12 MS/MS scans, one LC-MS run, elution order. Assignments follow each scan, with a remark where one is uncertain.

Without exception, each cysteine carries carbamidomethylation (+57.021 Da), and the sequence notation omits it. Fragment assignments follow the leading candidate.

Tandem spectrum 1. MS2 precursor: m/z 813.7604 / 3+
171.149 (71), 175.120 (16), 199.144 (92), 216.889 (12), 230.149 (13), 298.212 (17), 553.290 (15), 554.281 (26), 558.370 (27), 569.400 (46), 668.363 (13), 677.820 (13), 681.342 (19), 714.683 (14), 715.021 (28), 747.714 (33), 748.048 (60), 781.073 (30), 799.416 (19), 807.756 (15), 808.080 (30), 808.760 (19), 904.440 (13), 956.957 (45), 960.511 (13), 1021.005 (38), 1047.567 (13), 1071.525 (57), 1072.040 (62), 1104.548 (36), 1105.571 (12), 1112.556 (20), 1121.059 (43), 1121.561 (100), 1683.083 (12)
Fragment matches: 171.149: a2, 175.120: y1, 199.144: b2, 230.149: int(TK), 298.212: b3, 558.370: y5, 668.363: b12++, 677.820: y13++, 747.714: y21+++, 748.048: y21+++ M+1, 807.756: p-H2O+++, 808.080: p-NH3+++, 956.957: y18++, 960.511: y9, 1021.005: y19++, 1071.525: y20++, 1104.548: y11, 1112.556: y21-NH3++, 1121.059: y21++, 1121.561: y21++ M+1
Candidate: VVVTKENTTIVEGSGETDKIAAR with a sodium ion in place of a proton (+21.982 Da) (unlocalised), 0.40

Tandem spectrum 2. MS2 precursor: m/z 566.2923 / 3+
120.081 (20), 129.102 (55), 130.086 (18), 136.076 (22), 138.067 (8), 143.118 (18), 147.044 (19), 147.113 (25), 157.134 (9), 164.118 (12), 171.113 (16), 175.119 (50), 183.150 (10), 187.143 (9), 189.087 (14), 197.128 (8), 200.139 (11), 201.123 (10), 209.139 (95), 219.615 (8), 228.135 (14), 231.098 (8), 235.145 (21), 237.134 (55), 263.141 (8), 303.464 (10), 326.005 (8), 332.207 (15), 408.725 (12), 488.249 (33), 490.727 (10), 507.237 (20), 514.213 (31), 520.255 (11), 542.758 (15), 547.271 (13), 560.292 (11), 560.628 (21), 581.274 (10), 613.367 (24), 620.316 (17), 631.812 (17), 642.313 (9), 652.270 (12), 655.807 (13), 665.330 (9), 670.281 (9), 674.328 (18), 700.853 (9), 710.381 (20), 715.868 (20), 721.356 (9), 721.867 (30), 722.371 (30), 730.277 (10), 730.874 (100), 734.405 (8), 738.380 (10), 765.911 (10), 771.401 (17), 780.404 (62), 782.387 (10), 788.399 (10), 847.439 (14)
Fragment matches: no assignments
Candidate: no confident match

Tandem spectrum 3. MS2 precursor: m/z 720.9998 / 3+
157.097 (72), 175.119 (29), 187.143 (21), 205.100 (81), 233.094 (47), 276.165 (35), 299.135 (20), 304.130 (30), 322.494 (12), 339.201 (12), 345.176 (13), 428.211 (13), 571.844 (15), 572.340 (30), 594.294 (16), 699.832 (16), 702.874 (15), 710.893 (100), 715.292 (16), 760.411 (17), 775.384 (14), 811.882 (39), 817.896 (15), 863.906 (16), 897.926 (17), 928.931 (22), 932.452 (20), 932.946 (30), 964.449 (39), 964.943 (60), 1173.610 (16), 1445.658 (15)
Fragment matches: 205.100: a2, 233.094: b2, 304.130: b3, 339.201: int(PIQ), 345.176: y3-NH3, 572.340: y5, 760.411: y7, 928.931: y16++, 932.452: y17-CH4SO++, 932.946: y17-CH4SO++ M+1, 964.449: y17++, 964.943: y17++ M+1
Candidate: TMAMLDRFGM(ox)DDSTPIQSK as its M+1 isotope, 0.40; TMAM(ox)LDRFGMDDSTPIQSK as its M+1 isotope, 0.15
These differ only in where the modification sits.

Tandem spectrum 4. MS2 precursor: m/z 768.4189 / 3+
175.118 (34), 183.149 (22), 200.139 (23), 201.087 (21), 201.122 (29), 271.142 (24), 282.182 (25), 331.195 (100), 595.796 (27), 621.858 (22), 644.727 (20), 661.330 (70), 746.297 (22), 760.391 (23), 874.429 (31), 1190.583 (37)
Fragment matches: 200.139: int(KA), 201.122: b2, 282.182: b3-H2O, 331.195: y3, 661.330: y6, 760.391: y7
Candidate: VTVVEKATLGGVCLNVGCIPSK as its M+2 isotope, 0.60

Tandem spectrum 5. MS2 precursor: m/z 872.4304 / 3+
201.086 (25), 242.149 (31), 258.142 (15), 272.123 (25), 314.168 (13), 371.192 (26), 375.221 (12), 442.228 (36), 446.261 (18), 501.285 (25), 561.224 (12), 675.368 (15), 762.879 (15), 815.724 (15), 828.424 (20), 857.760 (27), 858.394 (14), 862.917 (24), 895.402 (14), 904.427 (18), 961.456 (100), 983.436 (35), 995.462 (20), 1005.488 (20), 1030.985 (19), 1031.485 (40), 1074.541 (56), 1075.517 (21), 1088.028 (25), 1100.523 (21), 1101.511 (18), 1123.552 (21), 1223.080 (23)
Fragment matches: 201.086: int(AE), 242.149: b3, 258.142: y2-H2O, 272.123: int(AEA), 314.168: int(EAL), 371.192: b4, 375.221: y3, 442.228: b5, 446.261: y4, 675.368: y7, 762.879: y16++, 815.724: y25+++, 904.427: y10, 961.456: y11, 995.462: y20++, 1005.488: b21-H2O++, 1030.985: y21++, 1031.485: y21++ M+1, 1074.541: y12, 1223.080: y25++
Candidate: AVAEALAEAKDTYSVIGGGDSAAAVEK + a sodium ion in place of a proton (+21.982 Da) (site open), 0.90

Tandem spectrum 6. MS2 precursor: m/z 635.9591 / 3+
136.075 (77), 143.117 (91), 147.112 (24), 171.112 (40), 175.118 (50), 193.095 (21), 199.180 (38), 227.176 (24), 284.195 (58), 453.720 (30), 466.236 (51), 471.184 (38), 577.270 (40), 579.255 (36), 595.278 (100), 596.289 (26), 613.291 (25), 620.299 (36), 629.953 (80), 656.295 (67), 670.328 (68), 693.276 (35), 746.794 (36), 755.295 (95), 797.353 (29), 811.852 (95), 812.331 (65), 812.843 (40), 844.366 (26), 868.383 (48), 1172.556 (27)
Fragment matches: 136.075: Imm-Y, 143.117: a2, 171.112: b2, 175.118: y1, 284.195: b3, 466.236: y4, 577.270: y5-H2O, 579.255: y16+++, 595.278: y5, 629.953: p-H2O+++, 755.295: y14++, 868.383: y16++
Candidate: GIILSGGPNSVYDEGSFR + a calcium ion in place of two protons (+37.947 Da) (site open), 0.40

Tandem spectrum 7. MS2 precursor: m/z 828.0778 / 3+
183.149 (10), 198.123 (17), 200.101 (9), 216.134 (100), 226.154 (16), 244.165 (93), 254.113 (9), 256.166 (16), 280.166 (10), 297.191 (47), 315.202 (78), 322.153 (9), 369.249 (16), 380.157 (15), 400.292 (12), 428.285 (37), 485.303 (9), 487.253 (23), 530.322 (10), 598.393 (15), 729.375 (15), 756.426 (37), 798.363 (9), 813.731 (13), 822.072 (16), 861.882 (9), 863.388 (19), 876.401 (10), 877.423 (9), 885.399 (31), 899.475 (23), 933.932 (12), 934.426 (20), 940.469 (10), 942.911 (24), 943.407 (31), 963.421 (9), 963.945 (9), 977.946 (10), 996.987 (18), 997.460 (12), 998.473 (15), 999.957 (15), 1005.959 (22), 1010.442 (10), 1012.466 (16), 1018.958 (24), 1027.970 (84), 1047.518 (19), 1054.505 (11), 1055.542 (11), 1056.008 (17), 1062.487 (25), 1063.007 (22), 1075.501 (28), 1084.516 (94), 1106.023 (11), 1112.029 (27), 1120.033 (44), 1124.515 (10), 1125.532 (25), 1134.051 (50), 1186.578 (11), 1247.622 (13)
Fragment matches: 198.123: b2-H2O, 216.134: b2, 226.154: y2-H2O, 244.165: y2, 297.191: b3-H2O, 315.202: b3, 400.292: a4, 428.285: b4, 485.303: b5, 487.253: y5, 598.393: b6, 729.375: y7, 822.072: p-H2O+++, 877.423: b17++, 899.475: y9, 933.932: y18-H2O++, 934.426: y18-H2O++ M+1, 942.911: y18++, 943.407: y18++ M+1, 998.473: b19++, 1018.958: y20-H2O++, 1027.970: y20++, 1075.501: y21-H2O++, 1084.516: y21++, 1120.033: b22++, 1125.532: y22-NH3++, 1134.051: y22++
Candidate: SKVIGIDLGTTNSCVAVLEGGEPK with a calcium ion in place of two protons (+37.947 Da) (unlocalised), 0.40

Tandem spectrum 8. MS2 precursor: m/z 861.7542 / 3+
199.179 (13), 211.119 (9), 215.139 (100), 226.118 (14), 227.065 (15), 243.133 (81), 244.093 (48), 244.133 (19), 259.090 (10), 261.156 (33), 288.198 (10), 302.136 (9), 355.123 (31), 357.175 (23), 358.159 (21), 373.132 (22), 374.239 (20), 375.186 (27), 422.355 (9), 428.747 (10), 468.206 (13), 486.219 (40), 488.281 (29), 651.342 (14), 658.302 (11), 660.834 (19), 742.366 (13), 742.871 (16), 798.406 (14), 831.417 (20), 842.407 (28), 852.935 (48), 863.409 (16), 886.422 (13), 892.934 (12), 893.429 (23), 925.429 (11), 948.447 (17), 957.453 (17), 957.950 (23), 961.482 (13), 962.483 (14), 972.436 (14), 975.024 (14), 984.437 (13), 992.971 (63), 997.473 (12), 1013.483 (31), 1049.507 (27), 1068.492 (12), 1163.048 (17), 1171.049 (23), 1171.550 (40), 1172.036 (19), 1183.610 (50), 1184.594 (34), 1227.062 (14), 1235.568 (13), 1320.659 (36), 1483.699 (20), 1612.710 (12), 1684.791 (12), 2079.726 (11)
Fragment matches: 215.139: a2, 243.133: b2, 244.093: int(DQ), 244.133: y2-NH3, 261.156: y2, 302.136: int(AET), 355.123: int(EDQ-H2O), 357.175: int(DQL), 358.159: b3, 373.132: int(EDQ), 374.239: y3, 468.206: b4-H2O, 486.219: b4, 488.281: y4, 651.342: y5, 660.834: y11++, 742.366: y12++, 742.871: y12++ M+1, 798.406: y6, 842.407: y14++, 892.934: y15++, 893.429: b16++, 948.447: y16-H2O++, 957.453: y16++, 957.950: b17-H2O++, 992.971: y17++, 1049.507: y18++, 1171.049: y20++, 1171.550: y20++ M+1, 1183.610: y10, 1227.062: y21-NH3++, 1235.568: y21++, 1320.659: y11, 1684.791: b15
Candidate: IEDQLAETAQ(deam)YHGINTFYNLNK, 0.95

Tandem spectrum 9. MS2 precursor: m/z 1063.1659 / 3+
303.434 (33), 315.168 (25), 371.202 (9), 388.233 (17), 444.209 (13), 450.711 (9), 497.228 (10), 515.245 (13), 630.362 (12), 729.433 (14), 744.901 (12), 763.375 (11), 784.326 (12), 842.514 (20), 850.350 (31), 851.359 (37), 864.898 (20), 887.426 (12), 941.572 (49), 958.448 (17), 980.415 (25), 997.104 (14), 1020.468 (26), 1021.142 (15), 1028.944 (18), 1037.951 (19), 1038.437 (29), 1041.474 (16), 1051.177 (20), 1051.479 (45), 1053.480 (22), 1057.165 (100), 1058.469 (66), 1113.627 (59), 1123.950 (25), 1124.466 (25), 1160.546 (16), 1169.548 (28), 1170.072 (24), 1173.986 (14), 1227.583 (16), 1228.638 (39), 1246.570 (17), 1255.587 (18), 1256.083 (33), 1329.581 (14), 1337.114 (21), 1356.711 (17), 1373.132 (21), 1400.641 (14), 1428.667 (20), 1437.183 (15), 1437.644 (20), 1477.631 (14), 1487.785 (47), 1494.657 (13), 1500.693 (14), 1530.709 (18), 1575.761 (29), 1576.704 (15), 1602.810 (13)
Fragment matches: 315.168: b3, 371.202: y3-NH3, 388.233: y3, 444.209: b4, 497.228: b5-H2O, 515.245: b5, 630.362: y5, 729.433: y6, 842.514: y7, 850.350: b8, 941.572: y8, 958.448: y26+++, 980.415: b18++, 1020.468: b10, 1028.944: b19-H2O++, 1037.951: b19++, 1057.165: p-H2O+++, 1113.627: y10, 1123.950: b21++, 1160.546: y21-H2O++, 1228.638: y11, 1246.570: y23-H2O++, 1255.587: y23++, 1256.083: y23++ M+1, 1329.581: b13-H2O, 1337.114: y24++, 1400.641: b26++, 1428.667: y26-NH3++, 1437.183: y26++, 1487.785: y13, 1494.657: y27++, 1530.709: b15-NH3
Candidate: KADEAYGDAVQAQISDMKDGDVLVLENVR and a calcium ion in place of two protons (+37.947 Da), position not fixed by the fragments, 0.90

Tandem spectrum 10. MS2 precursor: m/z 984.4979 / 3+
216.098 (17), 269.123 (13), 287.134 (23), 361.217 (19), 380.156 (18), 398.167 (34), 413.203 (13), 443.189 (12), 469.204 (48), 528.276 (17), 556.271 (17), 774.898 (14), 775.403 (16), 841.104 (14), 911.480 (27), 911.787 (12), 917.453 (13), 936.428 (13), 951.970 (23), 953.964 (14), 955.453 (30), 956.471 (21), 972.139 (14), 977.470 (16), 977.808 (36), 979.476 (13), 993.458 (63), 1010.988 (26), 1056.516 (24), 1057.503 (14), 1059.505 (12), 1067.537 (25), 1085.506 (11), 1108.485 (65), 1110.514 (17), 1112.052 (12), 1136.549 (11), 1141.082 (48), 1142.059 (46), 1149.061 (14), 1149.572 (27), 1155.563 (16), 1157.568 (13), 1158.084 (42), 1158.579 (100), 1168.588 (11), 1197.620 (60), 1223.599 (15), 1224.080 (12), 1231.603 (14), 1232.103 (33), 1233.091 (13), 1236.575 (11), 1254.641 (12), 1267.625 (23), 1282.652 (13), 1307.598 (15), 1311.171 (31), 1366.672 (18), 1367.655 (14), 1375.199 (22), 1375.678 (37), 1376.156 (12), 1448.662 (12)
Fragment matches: 216.098: int(GAS), 361.217: y3, 443.189: b5, 528.276: a6, 556.271: b6, 774.898: y16++, 775.403: y16++ M+1, 911.480: b9-H2O, 936.428: y10, 993.458: y11, 1010.988: y20++, 1067.537: y21++, 1108.485: y12, 1141.082: y22++, 1149.572: b23-H2O++, 1155.563: b11-H2O, 1158.579: b23++, 1197.620: y23++, 1236.575: y13, 1282.652: y25++, 1307.598: y14, 1311.171: y26++, 1366.672: y27-NH3++, 1375.199: y27++
Candidate: AEQGGIIFIDEIDKIAKN(deam)GGASSSADVSR as its M+2 isotope, 0.70

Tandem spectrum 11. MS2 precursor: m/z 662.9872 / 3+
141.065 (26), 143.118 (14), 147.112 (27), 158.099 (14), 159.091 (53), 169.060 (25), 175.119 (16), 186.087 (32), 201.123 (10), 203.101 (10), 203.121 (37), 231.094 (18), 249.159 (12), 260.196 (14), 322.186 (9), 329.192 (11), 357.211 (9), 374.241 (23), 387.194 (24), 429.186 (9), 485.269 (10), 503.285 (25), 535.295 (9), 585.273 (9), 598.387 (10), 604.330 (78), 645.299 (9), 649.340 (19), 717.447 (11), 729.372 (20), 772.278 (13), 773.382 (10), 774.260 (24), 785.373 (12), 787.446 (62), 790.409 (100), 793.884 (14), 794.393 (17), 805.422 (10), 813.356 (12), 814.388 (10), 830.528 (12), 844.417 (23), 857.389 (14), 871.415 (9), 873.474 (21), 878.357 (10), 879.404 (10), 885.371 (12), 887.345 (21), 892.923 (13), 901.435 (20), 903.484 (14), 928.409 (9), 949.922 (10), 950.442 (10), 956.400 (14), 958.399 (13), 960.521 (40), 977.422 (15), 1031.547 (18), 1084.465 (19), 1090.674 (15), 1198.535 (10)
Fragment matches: 147.112: y1, 159.091: Imm-W, 169.060: b2-NH3, 186.087: b2, 260.196: y2, 357.211: y3-NH3, 374.241: y3, 387.194: y6-NH3++, 485.269: y4-H2O, 503.285: y4, 604.330: y5, 772.278: b7, 773.382: y6-NH3, 785.373: y14-NH3++, 790.409: y6, 793.884: y14++, 844.417: y15++, 885.371: b8, 892.923: y16-NH3++, 901.435: y16++, 903.484: y7, 928.409: a9, 956.400: b9, 960.521: y8, 1031.547: y9, 1084.465: b11
Candidate: ANNTEYGLAAGLWTENLK and a sodium ion in place of a proton (+21.982 Da), position not fixed by the fragments, 0.90

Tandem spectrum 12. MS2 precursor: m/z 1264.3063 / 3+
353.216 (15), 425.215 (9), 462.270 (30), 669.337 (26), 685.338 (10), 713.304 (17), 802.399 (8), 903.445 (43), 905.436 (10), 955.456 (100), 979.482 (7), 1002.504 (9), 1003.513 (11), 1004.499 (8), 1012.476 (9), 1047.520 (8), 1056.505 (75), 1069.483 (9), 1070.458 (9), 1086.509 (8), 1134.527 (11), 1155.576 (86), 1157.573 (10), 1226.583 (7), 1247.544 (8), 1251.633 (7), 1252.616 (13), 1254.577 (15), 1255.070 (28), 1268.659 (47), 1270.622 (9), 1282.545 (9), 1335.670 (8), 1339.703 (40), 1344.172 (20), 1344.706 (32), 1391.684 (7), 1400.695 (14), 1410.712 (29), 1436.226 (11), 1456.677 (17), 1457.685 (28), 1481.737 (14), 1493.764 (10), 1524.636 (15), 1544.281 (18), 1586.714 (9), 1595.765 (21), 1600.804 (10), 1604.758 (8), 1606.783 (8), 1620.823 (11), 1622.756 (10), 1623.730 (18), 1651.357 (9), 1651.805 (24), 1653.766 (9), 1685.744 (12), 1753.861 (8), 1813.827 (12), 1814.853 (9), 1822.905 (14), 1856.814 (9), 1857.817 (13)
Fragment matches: 425.215: b5-CH4SO, 685.338: b7-H2O, 903.445: y18-NH3++, 955.456: y9, 1056.505: y10, 1086.509: b11-NH3, 1155.576: y11, 1251.633: y25++, 1252.616: b26-H2O++, 1268.659: y12, 1270.622: b13-H2O, 1335.670: y27-NH3++, 1339.703: y13, 1344.172: y27++, 1410.712: y14, 1457.685: b15-NH3, 1493.764: y30++, 1544.281: y31++, 1651.357: y33++, 1822.905: y18
Candidate: GQVGM(ox)TITDAIGQSVAHTAINLNAAAIVTPTESGHTAR as its M+1 isotope, 0.60; GQ(deam)VGM(ox)TITDAIGQSVAHTAINLNAAAIVTPTESGHTAR, 0.25
The 1 Da shift has two readings: isotope or deamidation.

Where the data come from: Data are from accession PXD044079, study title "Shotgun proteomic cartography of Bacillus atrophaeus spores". Sample organism: Bacillus atrophaeus ATCC 9372. Shotgun proteomics was used to catalogue the proteome of Bacillus atrophaeus spores, a biological indicator used to test decontamination procedures. Four spore protein samples were analysed. Recorded for this sample: strain: ATCC 9372; material: spores; extract: SDS-PAGE single band, trypsin digest. Digestion protease: trypsin. These spectra were measured on Q Exactive HF.